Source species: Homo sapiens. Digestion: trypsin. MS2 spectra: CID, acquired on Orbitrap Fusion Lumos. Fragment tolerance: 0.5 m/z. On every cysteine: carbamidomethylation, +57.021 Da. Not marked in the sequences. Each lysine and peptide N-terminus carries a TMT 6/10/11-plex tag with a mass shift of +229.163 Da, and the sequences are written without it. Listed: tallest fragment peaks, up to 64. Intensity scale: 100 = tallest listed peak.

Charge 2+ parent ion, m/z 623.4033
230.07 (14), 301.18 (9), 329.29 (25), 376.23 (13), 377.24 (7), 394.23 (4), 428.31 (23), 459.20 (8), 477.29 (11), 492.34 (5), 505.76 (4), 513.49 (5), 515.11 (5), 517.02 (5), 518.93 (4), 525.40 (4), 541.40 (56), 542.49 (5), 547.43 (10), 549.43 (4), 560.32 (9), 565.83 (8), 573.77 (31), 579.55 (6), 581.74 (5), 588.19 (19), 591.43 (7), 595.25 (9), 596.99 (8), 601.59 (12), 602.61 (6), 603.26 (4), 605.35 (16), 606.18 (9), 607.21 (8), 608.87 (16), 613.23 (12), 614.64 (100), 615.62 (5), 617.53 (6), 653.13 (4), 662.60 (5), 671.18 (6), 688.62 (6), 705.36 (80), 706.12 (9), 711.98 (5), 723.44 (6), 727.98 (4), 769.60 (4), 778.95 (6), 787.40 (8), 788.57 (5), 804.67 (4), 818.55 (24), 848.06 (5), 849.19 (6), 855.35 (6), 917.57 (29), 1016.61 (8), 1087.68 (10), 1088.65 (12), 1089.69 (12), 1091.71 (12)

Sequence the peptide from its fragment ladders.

Precursor (2+) at m/z 623.4033: neutral mass 1244.792 Da.

y ions in order from the C-terminus, measured from water plus a proton (19.018):
y1 376.23: +357.21 = K(+229.16)
y2 477.29: +101.06 = T
y4 705.36: +228.07 = tentatively D + L/I, or E + V, or M + P, or N + N, order unknown
y5 818.55: +113.19 = L/I
y6 917.57: +99.02 = V
MH+ exceeds the last y ion by 328.23, corresponding to V with the terminal +229.16

b series | from N-terminus | start H+ (1.007):
b1 329.29: +328.28 = V with the terminal +229.16
b2 428.31: +99.02 = V
b3 541.40: +113.09 = L/I
b5 769.60: +228.20 = tentatively D + L/I, or E + V, or M + P, or N + N, order unknown
MH+ - H2O - last b ion: 458.19 = tentatively K(+229.16) + T, order unknown

Partial sequence: VVL[228.20]TK. Leu and Ile weigh the same, so both are written L.

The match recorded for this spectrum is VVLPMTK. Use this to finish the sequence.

228.20 = PM (calculated 228.093)
Peptide mass: 1244.793 Da (calculated).

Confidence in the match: 0.95
Ion assignments:
mz,ion
301.18,a1
329.29,b1
376.23,y1
428.31,b2
459.20,y6++ or y2-H2O
477.29,y2
513.49,a3
541.40,b3
542.49,b3 isotope
591.43,y3-NH3
614.64,precursor-H2O++
705.36,y4
769.60,b5
818.55,y5
917.57,y6